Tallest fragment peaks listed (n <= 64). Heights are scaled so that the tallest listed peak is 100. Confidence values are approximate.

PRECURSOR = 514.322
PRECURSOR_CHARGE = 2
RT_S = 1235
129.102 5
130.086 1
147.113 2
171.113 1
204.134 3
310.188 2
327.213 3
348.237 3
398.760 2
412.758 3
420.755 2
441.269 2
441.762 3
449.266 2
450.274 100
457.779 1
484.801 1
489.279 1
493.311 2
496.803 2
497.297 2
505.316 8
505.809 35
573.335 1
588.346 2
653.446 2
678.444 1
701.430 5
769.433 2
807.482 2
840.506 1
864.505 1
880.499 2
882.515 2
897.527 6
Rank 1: LGRLVREGK
Assignment confidence: firm
Other contenders: -
Chemical formula: C44H82N16O12
Monoisotopic mass: 1026.6298 Da
Matched intensity: 43%
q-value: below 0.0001
Source protein: Small ribosomal subunit protein uS5 (LOC113507345, A0A7E5WYR8)
Residues: 56-64
Organism: Trichoplusia ni
Matched peaks: {"129.102": "y1-18", "130.086": "y1-17", "147.113": "y1", "171.113": "b2", "204.134": "y2", "310.188": "b3-17", "327.213": "b3", "348.237": "b6^2", "412.758": "b7^2", "420.755": "y7-17^2", "441.269": "b8^2", "449.266": "y8-17^2", "457.779": "y8^2", "489.279": "y4", "505.316": "p-18^2", "505.809": "p-17^2", "588.346": "y5", "678.444": "b6-17", "701.430": "y6", "807.482": "b7-17", "840.506": "y7-17", "864.505": "b8-17", "897.527": "y8-17"}

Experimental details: The sample analysed here came from Trichoplusia ni. Conditions of this sample: strain: High Five cells; material: purified recombinant human UBR4/KCMF1/CALM1 complex with copurified insect proteins; extract: HisTrap affinity and size-exclusion purification. For digestion, trypsin was used. Instrument: Orbitrap Exploris 480, HCD.